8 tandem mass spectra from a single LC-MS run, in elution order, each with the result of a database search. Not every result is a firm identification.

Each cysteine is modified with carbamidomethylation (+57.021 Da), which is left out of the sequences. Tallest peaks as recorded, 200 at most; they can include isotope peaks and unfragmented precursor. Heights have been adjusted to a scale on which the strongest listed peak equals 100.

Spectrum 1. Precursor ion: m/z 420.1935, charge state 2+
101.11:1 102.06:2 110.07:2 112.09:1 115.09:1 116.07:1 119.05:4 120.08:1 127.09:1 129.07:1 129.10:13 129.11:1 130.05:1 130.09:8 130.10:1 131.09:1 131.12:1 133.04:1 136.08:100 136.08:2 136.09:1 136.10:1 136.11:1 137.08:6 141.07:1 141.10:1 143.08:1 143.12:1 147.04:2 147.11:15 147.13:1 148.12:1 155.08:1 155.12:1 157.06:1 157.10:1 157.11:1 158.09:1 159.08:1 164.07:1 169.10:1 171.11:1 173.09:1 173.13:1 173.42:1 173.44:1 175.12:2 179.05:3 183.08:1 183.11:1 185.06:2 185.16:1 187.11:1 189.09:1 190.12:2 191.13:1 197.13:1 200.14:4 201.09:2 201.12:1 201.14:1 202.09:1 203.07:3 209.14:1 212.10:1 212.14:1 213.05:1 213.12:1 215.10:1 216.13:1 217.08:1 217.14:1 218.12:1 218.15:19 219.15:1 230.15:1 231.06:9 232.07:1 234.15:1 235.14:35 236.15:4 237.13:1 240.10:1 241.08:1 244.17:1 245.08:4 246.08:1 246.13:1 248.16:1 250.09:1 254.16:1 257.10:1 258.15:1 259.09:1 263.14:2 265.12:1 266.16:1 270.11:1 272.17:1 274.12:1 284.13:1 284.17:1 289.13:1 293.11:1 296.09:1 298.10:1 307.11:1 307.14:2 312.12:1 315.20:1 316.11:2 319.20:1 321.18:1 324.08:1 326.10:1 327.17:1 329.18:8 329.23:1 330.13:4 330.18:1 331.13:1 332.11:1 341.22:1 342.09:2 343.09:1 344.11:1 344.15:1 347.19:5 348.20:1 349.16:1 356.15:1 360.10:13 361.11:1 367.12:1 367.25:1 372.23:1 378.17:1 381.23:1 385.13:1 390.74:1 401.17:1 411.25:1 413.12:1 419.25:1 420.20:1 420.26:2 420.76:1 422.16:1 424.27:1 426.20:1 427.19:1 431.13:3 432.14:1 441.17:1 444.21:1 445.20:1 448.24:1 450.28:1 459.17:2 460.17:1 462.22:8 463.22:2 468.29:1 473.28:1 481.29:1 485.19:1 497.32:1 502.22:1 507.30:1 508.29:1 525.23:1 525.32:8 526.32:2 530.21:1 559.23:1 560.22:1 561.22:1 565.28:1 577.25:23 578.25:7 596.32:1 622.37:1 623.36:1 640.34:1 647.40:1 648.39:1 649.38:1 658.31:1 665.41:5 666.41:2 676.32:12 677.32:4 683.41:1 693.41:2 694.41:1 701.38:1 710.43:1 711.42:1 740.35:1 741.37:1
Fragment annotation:
imm. K 101.11
imm. E 102.06
y1-H2O+ 129.10
y1-NH3+ 130.09
y1-NH3+ 13C 131.09
imm. Y 136.08
y1+ 147.11
y1+ 13C 148.12
EA-CO internal 173.09
EA-H2O internal 183.08
VD-CO internal 187.11
y2-H2O+ 200.14
EA internal 201.09
y2-NH3+ 201.12
y2-H2O+ 13C 201.14
DD-CO internal 203.07
VD internal 215.10
DE-CO internal 217.08
y2+ 218.15
y2+ 13C 219.15
DD internal 231.06
DD internal 13C 232.07
a2+ 235.14
a2+ 13C 236.15
DE internal 245.08
DE internal 13C 246.08
b2+ 263.14
DEA-H2O internal 298.10
DEA internal 316.11
y3-H2O+ 329.18
VDD internal 330.13
y3-H2O+ 13C 330.18
VDD internal 13C 331.13
DDE-H2O internal 342.09
y3+ 347.19
y3+ 13C 348.20
DDE internal 360.10
DDE internal 13C 361.11
b3+ 378.17
y4-H2O+ 444.21
VDDE internal 459.17
VDDE internal 13C 460.17
y4+ 462.22
y4+ 13C 463.22
y5-NH3+ 560.22
y5-NH3+ 13C 561.22
y5+ 577.25
y5+ 13C 578.25
y6-H2O+ 658.31
y6+ 676.32
y6+ 13C 677.32
Possible identities:
1) YVDDEAK - firm
Order not shown by the fragments: none

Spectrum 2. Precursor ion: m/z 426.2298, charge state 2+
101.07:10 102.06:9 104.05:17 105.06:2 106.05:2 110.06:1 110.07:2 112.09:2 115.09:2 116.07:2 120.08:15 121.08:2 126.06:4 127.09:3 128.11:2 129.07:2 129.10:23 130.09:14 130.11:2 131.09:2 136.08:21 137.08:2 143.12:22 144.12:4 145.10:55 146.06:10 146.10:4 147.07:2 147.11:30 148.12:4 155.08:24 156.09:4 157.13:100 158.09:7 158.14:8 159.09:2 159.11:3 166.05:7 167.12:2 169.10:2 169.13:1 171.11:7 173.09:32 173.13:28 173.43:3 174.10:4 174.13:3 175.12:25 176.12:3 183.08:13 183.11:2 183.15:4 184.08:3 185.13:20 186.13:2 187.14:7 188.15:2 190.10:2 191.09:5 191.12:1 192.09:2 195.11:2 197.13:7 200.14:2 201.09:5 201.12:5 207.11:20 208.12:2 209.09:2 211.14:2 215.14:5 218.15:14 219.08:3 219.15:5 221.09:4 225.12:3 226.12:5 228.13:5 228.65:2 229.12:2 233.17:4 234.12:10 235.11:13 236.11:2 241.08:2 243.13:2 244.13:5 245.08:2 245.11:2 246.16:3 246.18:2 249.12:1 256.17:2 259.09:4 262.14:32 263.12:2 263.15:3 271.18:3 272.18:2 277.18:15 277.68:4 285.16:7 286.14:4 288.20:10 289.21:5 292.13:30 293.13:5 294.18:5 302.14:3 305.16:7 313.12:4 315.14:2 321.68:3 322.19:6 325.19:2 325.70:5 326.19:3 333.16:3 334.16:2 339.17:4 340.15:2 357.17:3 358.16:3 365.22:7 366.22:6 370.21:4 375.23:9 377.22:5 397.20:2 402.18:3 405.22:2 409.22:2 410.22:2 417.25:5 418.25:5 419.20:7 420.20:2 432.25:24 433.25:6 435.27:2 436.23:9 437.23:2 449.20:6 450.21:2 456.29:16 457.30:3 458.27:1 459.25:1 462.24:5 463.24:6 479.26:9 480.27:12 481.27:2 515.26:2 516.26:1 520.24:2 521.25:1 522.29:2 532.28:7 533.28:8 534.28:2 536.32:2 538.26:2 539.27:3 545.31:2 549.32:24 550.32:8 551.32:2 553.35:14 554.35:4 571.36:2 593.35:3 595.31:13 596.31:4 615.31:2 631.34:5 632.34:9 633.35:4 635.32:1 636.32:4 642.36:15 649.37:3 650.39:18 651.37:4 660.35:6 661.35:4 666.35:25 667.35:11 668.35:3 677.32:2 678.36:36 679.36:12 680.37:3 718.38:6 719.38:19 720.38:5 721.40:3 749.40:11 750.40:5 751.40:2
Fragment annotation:
imm. E 102.06
imm. R-NH3 112.09
imm. F 120.08
imm. F 13C 121.08
a2+ 145.10
a2+ 13C 146.10
b2-H2O+ 155.08
b2-H2O+ 13C 156.09
y1-NH3+ 158.09
b2+ 173.09
b2+ 13C 174.10
y1+ 175.12
y1+ 13C 176.12
b3+ 302.14
y2-NH3+ 305.16
y2+ 322.19
y3-NH3+ 419.20
y3-NH3+ 13C 420.20
y3+ 436.23
y3+ 13C 437.23
y4+ 549.32
y4+ 13C 550.32
y4+ 13C2 551.32
y5-H2O+ 660.35
y5-H2O+ 13C 661.35
y5+ 678.36
y5+ 13C 679.36
y5+ 13C2 680.37
y6+ 749.40
y6+ 13C 750.40
y6+ 13C2 751.40
Possible identities:
1) TAELNFR as its M+1 isotope - good
Order not shown by the fragments: none

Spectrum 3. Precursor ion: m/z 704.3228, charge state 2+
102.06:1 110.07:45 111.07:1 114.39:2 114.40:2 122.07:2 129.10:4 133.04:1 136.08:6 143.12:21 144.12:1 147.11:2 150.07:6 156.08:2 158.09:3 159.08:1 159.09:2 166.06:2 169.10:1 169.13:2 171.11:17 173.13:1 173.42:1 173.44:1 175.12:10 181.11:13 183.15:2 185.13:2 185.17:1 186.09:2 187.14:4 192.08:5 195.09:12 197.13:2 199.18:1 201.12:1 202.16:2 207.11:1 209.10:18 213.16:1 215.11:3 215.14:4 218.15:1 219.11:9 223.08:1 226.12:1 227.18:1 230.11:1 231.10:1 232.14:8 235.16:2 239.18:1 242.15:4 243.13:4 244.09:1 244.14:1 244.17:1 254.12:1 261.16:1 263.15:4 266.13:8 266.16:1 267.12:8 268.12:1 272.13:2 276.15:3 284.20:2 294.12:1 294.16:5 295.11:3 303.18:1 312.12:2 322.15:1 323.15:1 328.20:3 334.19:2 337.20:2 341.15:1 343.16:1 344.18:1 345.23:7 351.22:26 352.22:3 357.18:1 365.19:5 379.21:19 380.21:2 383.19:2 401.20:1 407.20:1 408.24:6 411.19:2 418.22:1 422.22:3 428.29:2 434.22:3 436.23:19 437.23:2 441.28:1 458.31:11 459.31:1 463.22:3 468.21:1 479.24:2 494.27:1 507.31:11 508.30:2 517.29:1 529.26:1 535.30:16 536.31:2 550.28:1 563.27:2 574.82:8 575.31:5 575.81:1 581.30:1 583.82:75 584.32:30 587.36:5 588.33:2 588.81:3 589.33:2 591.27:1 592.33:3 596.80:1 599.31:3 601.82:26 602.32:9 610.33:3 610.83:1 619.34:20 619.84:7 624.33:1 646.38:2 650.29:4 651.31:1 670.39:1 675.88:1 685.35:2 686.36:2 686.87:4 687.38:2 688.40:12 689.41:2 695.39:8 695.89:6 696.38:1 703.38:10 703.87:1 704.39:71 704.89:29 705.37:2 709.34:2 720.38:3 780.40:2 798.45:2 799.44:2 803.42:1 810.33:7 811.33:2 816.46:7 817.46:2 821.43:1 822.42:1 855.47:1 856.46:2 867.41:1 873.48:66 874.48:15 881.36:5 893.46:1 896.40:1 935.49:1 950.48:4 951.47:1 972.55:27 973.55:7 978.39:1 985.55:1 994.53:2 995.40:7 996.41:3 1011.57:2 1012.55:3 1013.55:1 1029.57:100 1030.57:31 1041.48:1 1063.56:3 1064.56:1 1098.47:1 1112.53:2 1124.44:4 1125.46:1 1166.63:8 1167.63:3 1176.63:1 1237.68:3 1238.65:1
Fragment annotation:
imm. E 102.06
imm. C(cam) 133.04
a2+ 143.12
a2+ 13C 144.12
y1-NH3+ 158.09
b2+ 171.11
y1+ 175.12
b3+ 284.20
y3+ 303.18
y4+ 434.22
y6+ 650.29
y7+ 810.33
y7+ 13C 811.33
y8+ 881.36
y9+ 995.40
y9+ 13C 996.41
y10+ 1124.44
Possible identities:
1) AVLENACSEMGAR - good
Order not shown by the fragments: A1-V2, S8-E9, G11-A12

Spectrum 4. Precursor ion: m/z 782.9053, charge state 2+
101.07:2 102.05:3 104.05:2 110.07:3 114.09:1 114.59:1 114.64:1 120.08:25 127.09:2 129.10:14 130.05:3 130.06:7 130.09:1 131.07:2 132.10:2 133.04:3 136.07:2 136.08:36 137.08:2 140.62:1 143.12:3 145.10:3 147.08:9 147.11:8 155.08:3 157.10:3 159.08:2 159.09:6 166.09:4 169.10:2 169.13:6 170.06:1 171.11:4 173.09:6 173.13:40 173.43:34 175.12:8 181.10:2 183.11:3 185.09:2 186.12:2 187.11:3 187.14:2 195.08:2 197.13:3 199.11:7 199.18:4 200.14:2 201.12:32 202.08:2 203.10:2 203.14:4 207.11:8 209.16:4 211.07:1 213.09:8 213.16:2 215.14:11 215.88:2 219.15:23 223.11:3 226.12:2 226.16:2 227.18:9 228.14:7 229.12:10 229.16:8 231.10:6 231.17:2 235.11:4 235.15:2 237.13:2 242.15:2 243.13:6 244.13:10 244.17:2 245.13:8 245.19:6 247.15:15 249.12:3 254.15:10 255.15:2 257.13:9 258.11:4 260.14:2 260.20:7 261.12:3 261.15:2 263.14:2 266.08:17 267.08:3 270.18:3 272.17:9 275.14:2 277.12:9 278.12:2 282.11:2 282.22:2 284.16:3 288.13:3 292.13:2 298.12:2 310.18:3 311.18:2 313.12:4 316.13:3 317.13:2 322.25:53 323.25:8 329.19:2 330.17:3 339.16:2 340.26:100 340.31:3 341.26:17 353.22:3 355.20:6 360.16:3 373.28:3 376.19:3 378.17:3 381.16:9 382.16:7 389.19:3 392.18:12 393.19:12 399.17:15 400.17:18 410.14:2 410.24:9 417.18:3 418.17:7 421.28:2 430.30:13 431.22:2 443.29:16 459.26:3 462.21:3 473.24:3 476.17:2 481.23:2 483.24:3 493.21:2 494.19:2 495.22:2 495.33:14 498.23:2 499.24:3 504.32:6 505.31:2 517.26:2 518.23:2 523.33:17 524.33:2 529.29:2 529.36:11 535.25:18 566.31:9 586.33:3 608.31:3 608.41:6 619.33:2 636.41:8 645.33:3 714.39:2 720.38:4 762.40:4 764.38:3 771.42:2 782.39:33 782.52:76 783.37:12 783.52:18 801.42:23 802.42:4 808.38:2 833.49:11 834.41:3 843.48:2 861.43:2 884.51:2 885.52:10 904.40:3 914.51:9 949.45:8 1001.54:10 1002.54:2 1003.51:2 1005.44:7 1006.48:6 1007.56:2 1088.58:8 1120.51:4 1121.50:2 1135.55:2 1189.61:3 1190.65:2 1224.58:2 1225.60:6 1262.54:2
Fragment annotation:
imm. Q 101.07
imm. E 102.05
imm. F 120.08
a2+ 219.15
y2-H2O+ 228.14
y2-NH3+ 229.12
b2+ 247.15
b3+ 376.19
y5+ 586.33
b11-NH3++ 608.31
y6+ 714.39
b7+ 764.38
y7+ 801.42
y7+ 13C 802.42
y8+ 914.51
y9+ 1001.54
y9+ 13C 1002.54
y10+ 1088.58
Possible identities:
1) VFETSSISQRPSQV - good
Order not shown by the fragments: V1-F2, R10-V14

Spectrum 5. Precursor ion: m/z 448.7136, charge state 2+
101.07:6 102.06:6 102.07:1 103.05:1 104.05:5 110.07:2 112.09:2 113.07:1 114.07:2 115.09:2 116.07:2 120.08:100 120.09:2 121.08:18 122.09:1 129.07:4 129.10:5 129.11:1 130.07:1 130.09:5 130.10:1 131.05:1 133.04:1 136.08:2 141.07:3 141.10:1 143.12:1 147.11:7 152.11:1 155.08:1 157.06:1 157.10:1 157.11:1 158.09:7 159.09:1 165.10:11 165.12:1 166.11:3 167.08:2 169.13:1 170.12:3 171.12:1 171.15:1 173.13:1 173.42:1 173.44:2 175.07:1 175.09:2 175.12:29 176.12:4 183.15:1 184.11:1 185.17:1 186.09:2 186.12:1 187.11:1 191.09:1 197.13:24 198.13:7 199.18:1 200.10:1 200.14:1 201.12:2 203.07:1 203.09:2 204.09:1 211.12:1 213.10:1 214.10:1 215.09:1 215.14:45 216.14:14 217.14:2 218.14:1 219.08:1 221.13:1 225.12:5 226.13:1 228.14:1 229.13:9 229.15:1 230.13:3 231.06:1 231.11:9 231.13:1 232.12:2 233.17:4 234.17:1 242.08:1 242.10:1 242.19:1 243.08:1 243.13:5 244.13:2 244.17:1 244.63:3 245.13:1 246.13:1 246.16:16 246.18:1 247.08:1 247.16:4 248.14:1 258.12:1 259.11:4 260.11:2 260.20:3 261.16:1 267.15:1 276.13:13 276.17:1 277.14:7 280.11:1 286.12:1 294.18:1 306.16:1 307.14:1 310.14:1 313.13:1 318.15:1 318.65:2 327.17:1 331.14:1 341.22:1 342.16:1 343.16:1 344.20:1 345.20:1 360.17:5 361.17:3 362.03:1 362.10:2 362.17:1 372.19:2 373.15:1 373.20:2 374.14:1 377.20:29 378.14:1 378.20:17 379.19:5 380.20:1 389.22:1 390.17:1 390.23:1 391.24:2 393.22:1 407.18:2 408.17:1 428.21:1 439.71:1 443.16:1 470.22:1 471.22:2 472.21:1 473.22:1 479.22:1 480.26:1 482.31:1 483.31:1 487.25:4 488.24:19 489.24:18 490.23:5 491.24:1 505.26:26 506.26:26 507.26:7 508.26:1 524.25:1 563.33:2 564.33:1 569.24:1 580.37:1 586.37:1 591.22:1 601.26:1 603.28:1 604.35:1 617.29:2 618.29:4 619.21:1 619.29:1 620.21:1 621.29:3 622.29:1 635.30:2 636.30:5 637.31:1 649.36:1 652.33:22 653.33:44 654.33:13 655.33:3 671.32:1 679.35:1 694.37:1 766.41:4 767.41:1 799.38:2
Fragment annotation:
a1+ 101.07
a1+ 13C 102.07
imm. M 104.05
imm. F 120.08
imm. F 13C 121.08
imm. F 13C2 122.09
y1-H2O+ 129.10
y1-NH3+ 130.09
y1+ 147.11
y2-H2O+ 242.19
y4-H2O++ 244.63
y4-H2O++ 13C 245.13
a2+ 248.14
b2-H2O+ 258.12
b2-NH3+ 259.11
y2+ 260.20
b2+ 276.13
DDM internal 362.10
b3-H2O+ 373.15
b3-NH3+ 374.14
y3+ 391.24
p-H2O++ 439.71
y5-H2O+ 603.28
b5-H2O+ 619.21
b5-H2O+ 13C 620.21
y5+ 621.29
y5+ 13C 622.29
Possible identities:
1) QFDDMLK - fair

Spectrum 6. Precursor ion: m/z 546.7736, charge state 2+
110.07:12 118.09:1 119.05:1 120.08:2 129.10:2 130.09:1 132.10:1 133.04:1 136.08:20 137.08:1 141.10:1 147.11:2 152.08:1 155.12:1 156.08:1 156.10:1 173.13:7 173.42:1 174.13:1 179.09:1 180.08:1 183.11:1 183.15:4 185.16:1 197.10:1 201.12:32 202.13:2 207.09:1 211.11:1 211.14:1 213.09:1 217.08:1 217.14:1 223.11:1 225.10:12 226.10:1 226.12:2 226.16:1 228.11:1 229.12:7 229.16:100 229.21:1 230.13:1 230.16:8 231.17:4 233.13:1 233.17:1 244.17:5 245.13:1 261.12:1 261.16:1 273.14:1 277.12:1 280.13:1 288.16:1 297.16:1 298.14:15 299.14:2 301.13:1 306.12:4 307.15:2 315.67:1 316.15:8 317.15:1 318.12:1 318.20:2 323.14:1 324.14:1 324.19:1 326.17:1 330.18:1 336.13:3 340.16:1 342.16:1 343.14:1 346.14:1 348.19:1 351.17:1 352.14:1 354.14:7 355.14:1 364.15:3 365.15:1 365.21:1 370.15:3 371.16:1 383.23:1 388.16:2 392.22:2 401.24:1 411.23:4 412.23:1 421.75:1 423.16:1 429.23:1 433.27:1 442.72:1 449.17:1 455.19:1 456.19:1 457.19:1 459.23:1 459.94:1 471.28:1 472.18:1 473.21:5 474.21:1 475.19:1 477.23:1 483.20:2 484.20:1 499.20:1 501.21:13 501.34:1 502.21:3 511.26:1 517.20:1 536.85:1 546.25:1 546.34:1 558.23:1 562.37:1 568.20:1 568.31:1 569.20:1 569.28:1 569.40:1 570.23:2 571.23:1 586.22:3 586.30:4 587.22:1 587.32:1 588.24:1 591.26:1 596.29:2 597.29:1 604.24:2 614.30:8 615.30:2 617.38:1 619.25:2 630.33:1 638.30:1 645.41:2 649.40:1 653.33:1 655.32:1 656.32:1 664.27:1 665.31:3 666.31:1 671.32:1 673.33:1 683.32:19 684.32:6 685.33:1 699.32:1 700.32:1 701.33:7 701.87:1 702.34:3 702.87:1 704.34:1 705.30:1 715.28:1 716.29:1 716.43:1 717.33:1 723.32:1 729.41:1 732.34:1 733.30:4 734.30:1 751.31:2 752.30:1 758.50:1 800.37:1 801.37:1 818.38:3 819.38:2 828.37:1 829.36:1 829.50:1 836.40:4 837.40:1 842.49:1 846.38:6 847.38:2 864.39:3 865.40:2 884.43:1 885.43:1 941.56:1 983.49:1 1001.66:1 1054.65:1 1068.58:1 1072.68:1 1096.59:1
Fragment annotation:
imm. H 110.07
imm. F 120.08
y1+ 132.10
imm. Y 136.08
imm. Y 13C 137.08
IS-CO internal 173.13
IS-CO internal 13C 174.13
IS-H2O internal 183.11
a2+ 197.10
IS internal 201.12
IS internal 13C 202.13
b2-H2O+ 207.09
y2-H2O+ 211.14
SE internal 217.08
b2+ 225.10
b2+ 13C 226.10
y2+ 229.16
y2+ 13C 230.16
YP-CO internal 233.13
FI-CO internal 233.17
YP internal 261.12
FI internal 261.16
EF internal 277.12
FIS-H2O internal 330.18
b3-H2O+ 336.13
b6-H2O++ 342.16
SEF-H2O internal 346.14
FIS internal 348.19
b6++ 351.17
b3+ 354.14
b3+ 13C 355.14
SEF internal 364.15
SEF internal 13C 365.15
y3+ 392.22
a4+ 473.21
SEFI internal 477.23
b4-H2O+ 483.20
b4-H2O+ 13C 484.20
b4+ 501.21
b4+ 13C 502.21
a5+ 586.30
b5-H2O+ 596.29
b5-H2O+ 13C 597.29
b5+ 614.30
b5+ 13C 615.30
a6+ 673.33
b6-H2O+ 683.32
b6-H2O+ 13C 684.32
b6-H2O+ 13C2 685.33
b6+ 701.33
b6+ 13C 702.34
a7+ 836.40
a7+ 13C 837.40
b7-H2O+ 846.38
b7-H2O+ 13C 847.38
b7+ 864.39
b7+ 13C 865.40
Possible identities:
1) HSEFISYPI - firm
Order not shown by the fragments: H1-S2

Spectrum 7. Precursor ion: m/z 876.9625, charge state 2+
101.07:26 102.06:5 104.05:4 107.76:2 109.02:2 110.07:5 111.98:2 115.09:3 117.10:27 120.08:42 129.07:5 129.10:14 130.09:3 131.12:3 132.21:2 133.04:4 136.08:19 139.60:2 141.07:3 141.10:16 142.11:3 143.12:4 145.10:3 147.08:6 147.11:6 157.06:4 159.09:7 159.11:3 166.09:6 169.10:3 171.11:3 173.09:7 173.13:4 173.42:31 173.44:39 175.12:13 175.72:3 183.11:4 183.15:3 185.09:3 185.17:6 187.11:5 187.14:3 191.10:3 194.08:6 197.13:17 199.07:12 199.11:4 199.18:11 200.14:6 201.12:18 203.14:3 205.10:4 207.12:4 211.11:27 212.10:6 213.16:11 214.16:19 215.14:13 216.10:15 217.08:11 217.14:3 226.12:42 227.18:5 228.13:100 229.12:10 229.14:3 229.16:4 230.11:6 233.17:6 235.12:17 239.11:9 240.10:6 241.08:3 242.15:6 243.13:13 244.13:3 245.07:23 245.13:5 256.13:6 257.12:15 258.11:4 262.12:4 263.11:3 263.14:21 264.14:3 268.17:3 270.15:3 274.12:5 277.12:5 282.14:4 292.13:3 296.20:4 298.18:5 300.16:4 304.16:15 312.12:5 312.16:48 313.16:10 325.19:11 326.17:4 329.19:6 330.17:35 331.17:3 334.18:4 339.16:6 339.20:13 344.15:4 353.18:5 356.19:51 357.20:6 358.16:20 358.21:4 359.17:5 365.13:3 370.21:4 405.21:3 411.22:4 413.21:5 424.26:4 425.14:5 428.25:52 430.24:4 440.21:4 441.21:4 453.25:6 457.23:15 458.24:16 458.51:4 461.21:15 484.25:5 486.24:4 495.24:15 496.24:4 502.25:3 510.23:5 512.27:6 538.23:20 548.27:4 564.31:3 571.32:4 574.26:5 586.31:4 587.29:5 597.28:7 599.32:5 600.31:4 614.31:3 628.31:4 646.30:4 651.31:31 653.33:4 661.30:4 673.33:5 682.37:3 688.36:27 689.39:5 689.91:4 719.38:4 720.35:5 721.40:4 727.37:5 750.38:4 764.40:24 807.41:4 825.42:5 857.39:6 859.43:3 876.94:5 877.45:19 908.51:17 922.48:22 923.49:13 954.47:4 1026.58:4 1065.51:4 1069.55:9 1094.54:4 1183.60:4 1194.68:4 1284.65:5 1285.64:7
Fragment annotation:
imm. Q 101.07
imm. H 110.07
imm. F 120.08
imm. Y 136.08
a2+ 200.14
y2+ 203.14
b2-NH3+ 211.11
b2+ 228.13
b2+ 13C 229.14
b3-NH3+ 339.16
PQL internal 339.20
b3+ 356.19
b3+ 13C 357.20
y4-NH3+ 411.22
y4+ 428.25
PYPQ internal 486.24
PHPY internal 495.24
PHPY internal 13C 496.24
PYPQL internal 599.32
y6+ 688.36
PHPYPQ internal 720.35
y7+ 825.42
y8+ 922.48
y9+ 1069.55
y10+ 1183.60
y11+ 1284.65
y11+ 13C 1285.64
Possible identities:
1) VQQITNFPHPYPQLA - firm
Order not shown by the fragments: V1-Q2, P10-Y11, P12-Q13, L14-A15

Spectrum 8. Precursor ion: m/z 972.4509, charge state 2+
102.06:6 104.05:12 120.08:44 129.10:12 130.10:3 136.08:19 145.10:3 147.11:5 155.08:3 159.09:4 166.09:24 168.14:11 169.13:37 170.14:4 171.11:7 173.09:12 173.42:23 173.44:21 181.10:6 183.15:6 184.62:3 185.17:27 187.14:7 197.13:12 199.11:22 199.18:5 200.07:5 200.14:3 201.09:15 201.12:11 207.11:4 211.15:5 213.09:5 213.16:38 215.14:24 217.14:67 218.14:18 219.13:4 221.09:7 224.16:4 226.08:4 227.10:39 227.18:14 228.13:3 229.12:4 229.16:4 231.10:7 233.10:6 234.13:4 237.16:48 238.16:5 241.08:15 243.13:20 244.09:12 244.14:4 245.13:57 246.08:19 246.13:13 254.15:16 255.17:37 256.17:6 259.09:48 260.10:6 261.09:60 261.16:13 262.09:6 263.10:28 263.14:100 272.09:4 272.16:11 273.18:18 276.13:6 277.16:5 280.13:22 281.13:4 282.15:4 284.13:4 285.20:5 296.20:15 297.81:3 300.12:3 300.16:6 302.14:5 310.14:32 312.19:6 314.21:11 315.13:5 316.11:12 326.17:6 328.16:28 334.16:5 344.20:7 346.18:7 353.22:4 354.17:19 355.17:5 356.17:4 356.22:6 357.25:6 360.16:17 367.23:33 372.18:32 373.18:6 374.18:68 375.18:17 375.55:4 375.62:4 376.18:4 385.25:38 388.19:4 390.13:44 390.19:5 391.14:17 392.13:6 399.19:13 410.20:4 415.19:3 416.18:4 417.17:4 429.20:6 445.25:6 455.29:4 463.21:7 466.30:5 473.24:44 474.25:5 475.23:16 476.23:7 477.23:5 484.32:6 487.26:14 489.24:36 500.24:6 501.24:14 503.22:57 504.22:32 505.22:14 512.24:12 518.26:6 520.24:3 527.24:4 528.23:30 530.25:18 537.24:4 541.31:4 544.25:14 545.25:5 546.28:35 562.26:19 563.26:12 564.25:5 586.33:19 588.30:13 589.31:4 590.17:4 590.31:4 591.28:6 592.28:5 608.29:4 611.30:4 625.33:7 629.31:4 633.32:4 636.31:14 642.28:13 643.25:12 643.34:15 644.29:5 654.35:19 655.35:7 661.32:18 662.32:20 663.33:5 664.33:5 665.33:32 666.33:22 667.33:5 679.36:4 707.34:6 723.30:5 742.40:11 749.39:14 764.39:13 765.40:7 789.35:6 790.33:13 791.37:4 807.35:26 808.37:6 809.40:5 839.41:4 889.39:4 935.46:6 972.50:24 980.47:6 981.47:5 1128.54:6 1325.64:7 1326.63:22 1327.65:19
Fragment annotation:
imm. E 102.06
imm. M 104.05
imm. F 120.08
imm. Y 136.08
y1+ 166.09
a2+ 185.17
b2+ 213.16
y2-NH3+ 263.10
y2+ 280.13
y2+ 13C 281.13
b3+ 344.20
a4+ 445.25
b4+ 473.24
b5+ 586.33
b6+ 749.39
y7-H2O+ 789.35
y7-NH3+ 790.33
y7+ 807.35
b8+ 935.46
Possible identities:
1) IVMELYADTTPETAENF - good
Source protein: Peptidyl-prolyl cis-trans isomerase CYP19-1 (CYP19-1, Q38900)
Order not shown by the fragments: I1-V2, A7-D8, P11-E15

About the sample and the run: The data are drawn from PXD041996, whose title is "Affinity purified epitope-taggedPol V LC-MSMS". Sampled organism(s): Arabidopsis thaliana. Sample details: strain: T87 cell line; material: cultured cells; genotype: stably expressing 3xFLAG-10xHis-NRPE1 and GFP; extract: anti-FLAG affinity purified Pol V complex; medium: JPL3 medium. Protease used: trypsin. Spectra were acquired by HCD fragmentation; the instrument was Q Exactive.